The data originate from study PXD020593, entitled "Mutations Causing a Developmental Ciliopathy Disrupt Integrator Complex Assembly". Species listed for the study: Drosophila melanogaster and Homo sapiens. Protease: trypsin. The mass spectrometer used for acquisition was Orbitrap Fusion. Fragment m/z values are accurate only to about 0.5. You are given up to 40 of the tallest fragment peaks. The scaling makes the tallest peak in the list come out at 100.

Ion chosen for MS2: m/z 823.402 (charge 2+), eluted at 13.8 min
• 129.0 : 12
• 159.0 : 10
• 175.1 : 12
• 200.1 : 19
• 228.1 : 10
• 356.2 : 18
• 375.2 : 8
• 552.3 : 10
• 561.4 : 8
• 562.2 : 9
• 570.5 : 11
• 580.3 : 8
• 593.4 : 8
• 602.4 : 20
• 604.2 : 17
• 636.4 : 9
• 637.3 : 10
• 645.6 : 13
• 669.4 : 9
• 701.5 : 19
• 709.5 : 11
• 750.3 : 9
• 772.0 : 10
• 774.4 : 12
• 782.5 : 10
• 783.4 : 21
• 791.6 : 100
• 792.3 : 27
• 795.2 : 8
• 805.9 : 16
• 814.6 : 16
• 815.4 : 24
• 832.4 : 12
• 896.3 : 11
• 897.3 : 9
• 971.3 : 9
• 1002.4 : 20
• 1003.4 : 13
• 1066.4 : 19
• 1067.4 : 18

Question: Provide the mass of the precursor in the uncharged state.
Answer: 1644.789 Da; that is (m/z − 1.00728) times 2.

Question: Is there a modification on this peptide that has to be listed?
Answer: Yes. Modification entry: oxidation on M10.

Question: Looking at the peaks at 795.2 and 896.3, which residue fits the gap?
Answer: The gap equals 101.1 and corresponds to threonine (T), which has a residue mass of 101.0.

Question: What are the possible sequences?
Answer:
  NLQSHGLTSM(+15.99)GESLR (0.99)

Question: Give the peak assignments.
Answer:
* 175.1 = y_1
* 375.2 = y_3
* 561.4 = y_5
* 795.2 = y_7
* 896.3 = y_8
* 1066.4 = y_10
* 602.4 = y_11^2
* 228.1 = b_2
* 356.2 = b_3
* 580.3 = b_5
* 637.3 = b_6
* 750.3 = b_7
* 636.4 = b_12^2
* 562.2 = b_5-H2O
* 200.1 = a_2
* 552.3 = a_5
* 814.6 = precursor-H2O^2